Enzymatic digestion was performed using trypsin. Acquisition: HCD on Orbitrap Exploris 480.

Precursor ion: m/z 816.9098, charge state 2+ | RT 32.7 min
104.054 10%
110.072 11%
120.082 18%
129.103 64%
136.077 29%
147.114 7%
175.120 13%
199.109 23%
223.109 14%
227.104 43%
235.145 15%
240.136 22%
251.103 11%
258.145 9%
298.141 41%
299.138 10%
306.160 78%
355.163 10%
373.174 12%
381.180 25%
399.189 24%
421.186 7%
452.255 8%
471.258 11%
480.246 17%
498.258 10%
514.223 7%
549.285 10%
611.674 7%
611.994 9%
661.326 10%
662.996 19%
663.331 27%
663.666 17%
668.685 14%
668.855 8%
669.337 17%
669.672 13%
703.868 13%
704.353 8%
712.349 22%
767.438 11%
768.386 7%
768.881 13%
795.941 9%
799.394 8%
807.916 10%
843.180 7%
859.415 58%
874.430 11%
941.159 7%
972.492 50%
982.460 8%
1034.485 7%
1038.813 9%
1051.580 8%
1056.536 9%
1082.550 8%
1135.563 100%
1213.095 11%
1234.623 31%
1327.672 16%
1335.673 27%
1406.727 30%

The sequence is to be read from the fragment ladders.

The uncharged mass of the precursor at m/z 816.9098 (2+) is 1631.805 Da.

y-ion series, C-terminus onward, starting at 19.018 (water plus a proton):
y1 175.120: +156.102 = R
y2 306.160: +131.040 = M
y3 421.186: +115.026 = D
y4 549.285: +128.099 = K
y5 712.349: +163.064 = Y
y6 859.415: +147.066 = F
y7 972.492: +113.077 = L/I
y8 1135.563: +163.071 = Y
y9 1234.623: +99.060 = V
y10 1335.673: +101.050 = T
y11 1406.727: +71.054 = A
Beyond the last y ion, up to the whole peptide (MH+): 226.09 = a mass that would fit E + P

b ladder, read from the N-terminal end, beginning with a proton (1.007):
b2 227.104: +226.097 = a mass that would fit E + P
b3 298.141: +71.037 = A
b4 399.189: +101.048 = T
b5 498.258: +99.069 = V
b6 661.326: +163.068 = Y
b ion 1327.672: +666.346 = a gap of unknown composition
End of the b ladder to MH+ - H2O: 287.13 = a mass that would fit C(+71.04) + L/I, or M + R, or T + W

Sequence with mass gaps: {226.097}ATVYLFYKDMR. Any L could be I.

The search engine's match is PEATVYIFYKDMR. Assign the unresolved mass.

The gap of 226.097 is PE, calculated 226.095.
Peptide mass: 1631.802 Da (calculated).

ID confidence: 0.99
Peak labels: 175.12 [y1] | 306.16 [y2] | 421.19 [y3] | 549.29 [y4] | 712.35 [y5] | 859.42 [y6] | 972.49 [y7] | 1135.56 [y8] | 1234.62 [y9] | 1335.67 [y10] | 1406.73 [y11] | 703.87 [y11++] | 768.39 [y12++] | 227.10 [b2] | 298.14 [b3] | 399.19 [b4] | 498.26 [b5] | 661.33 [b6] | 1327.67 [b11] | 381.18 [b4-H2O] | 480.25 [b5-H2O] | 199.11 [a2] | 807.92 [precursor-H2O++] | 104.05 [immonium M] | 120.08 [immonium F] | 136.08 [immonium Y] | 768.88 [y12++ 13C]